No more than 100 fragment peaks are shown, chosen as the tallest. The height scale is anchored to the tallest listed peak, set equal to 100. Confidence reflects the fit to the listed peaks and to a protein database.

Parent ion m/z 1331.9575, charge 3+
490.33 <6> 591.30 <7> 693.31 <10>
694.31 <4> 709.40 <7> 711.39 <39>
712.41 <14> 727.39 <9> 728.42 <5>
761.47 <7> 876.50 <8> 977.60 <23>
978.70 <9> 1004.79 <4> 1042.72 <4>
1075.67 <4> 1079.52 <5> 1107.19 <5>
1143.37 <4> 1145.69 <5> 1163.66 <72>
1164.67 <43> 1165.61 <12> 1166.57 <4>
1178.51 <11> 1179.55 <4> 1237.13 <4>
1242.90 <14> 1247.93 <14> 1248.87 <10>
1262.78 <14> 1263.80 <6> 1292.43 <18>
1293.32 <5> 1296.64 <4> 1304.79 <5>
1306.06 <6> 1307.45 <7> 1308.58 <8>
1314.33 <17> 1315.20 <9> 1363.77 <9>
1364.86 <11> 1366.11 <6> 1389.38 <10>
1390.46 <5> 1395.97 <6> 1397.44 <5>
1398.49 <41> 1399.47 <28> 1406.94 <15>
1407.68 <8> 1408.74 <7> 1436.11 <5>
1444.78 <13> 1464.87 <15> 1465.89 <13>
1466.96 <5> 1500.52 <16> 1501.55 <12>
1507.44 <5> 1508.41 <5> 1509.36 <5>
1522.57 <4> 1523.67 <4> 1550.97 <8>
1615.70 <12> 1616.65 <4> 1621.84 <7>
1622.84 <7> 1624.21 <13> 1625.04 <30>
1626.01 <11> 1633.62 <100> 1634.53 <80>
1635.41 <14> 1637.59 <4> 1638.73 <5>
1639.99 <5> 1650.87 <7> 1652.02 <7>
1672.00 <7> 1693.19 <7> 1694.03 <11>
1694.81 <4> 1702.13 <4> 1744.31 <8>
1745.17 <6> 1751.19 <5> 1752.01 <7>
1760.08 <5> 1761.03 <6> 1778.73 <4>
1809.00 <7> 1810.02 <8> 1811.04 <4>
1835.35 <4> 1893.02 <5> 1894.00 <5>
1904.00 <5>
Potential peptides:
- TINYDWVSSRWDNSTTPATFTSLSRQHDICSYNK 30%
Peak assignments:
- y6-H2O, 709.40
- y6, 727.39
- y6 M+1, 728.42
- b24^2, 1366.11
- y25^2, 1464.87
- b12, 1523.67
- b13, 1637.59
- b13 M+1, 1638.73
- y30^2, 1752.01

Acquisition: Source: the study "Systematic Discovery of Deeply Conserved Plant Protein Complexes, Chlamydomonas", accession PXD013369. The sample under study is from Chlamydomonas reinhardtii. Sample conditions: run type: fraction series; strain: UTEX 2337 (cell wall-less); material: whole cells; extract: nuclear extract (CelLytic PN kit); method: size exclusion fractionation (BioSep-SEC-s4000), Orbitrap Fusion; fraction: 27. The protein sample was treated with trypsin for digestion. The fragment scans are low resolution (about ±0.5 m/z).